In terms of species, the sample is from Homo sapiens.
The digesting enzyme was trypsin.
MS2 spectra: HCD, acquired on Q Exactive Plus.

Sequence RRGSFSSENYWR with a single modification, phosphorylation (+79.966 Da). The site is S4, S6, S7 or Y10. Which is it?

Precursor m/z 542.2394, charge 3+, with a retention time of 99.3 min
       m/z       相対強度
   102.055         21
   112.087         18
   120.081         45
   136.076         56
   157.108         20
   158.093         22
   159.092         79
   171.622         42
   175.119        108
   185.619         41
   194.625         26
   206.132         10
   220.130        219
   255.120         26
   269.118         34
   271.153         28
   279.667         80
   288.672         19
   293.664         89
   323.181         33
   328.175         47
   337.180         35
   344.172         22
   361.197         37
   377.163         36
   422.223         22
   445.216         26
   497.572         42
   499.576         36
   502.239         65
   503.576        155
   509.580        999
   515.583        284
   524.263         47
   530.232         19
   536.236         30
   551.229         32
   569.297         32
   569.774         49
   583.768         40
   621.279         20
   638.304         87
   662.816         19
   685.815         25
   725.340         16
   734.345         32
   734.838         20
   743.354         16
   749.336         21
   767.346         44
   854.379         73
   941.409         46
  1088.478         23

The modified site is S4, giving RRGS(+79.97)FSSENYWR. The evidence from b4 2+ at 269.118, y7 at 941.409 and y8 at 1088.478 fits S4 and not S6. The ions b4 2+ at 269.118, y6 at 854.379 and y7 at 941.409 fit S4 and not S7. A fit to y3 at 524.263, y4 at 638.304 and y6 at 854.379 is obtained with S4 and not with Y10.

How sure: confident
Peak identities: 509.580 (p-H3PO4 3+) | 220.130 (b4-H3PO4 2+) | 175.119 (y1) | 293.664 (b5-H3PO4 2+) | 638.304 (y4) | 159.092 (immonium W) | 854.379 (y6) | 502.239 (b9-H3PO4 2+) | 136.076 (immonium Y) | 524.263 (y3) | 941.409 (y7) | 120.081 (immonium F) | 767.346 (y5) | 185.619 (b3 2+) | 583.768 (b10-H3PO4 2+) | 361.197 (y2) | 377.163 (b6-H2O 2+) | 337.180 (b6-H3PO4 2+) | 269.118 (b4 2+) | 551.229 (b9 2+) | 536.236 (p-H2O 3+) | 445.216 (b8-H3PO4 2+) | 685.815 (y11-H3PO4 2+) | 1088.478 (y8) | 344.172 (y2-NH3) | 158.093 (y1-NH3) | 102.055 (immonium E) | 749.336 (y5-H2O) | 621.279 (y4-NH3) | 157.108 (b2 2+) | 112.087 (immonium R-NH3)